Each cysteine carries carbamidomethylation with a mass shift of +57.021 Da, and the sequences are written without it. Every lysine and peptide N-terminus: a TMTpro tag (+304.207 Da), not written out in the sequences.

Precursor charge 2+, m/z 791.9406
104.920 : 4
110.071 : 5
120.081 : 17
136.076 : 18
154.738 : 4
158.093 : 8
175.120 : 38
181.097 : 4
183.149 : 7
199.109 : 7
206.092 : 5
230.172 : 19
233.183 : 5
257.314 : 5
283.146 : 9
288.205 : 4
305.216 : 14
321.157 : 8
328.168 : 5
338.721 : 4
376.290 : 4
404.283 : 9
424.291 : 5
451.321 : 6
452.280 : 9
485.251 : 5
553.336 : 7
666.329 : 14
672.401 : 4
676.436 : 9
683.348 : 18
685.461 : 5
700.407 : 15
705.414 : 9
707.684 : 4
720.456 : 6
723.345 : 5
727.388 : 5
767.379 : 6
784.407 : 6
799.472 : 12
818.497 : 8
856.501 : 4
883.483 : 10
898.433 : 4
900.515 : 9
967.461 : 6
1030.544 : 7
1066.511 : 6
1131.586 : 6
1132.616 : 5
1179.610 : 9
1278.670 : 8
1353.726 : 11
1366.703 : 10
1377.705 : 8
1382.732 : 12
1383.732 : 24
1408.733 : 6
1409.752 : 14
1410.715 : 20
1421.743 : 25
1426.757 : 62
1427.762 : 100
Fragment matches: 175.120 is y_1 +R | 485.251 is y_3 +FY | 683.348 is y_5 +PT | 784.407 is y_6 +T | 883.483 is y_7 +V | 1030.544 is y_8 +F | 1131.586 is y_9 +T | 452.280 is b_1 +F | 553.336 is b_2 +T | 700.407 is b_3 +F | 799.472 is b_4 +V | 900.515 is b_5 +T | 1408.733 is b_9 | 158.093 is y_1-NH3 | 321.157 is y_2-NH3 | 666.329 is y_5-NH3 | 767.379 is y_6-NH3 | 424.291 is a_1 | 672.401 is a_3 | 120.081 is imm(F) | 136.076 is imm(Y) | 305.216 is tag ion
ID: FTFVTPTFYR (prob. 0.99)
Modifications: only the fixed ones
Elemental formula: C72[13C]7H112N14[15N]2O18
Precursor mass error: +9.5 ppm
Bonds covered: 7 of 9
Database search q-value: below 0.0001
Protein: Plexin-A1 (Plxna1, P70206)
Protein positions: 954-963
Protein's organism: Mus musculus
Measured neutral mass: 1581.867 Da

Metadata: The sample originates from Mus musculus. Sample details: material: medial prefrontal cortex. Digestion enzyme: trypsin. Mass spectrometer used: Orbitrap Fusion Lumos.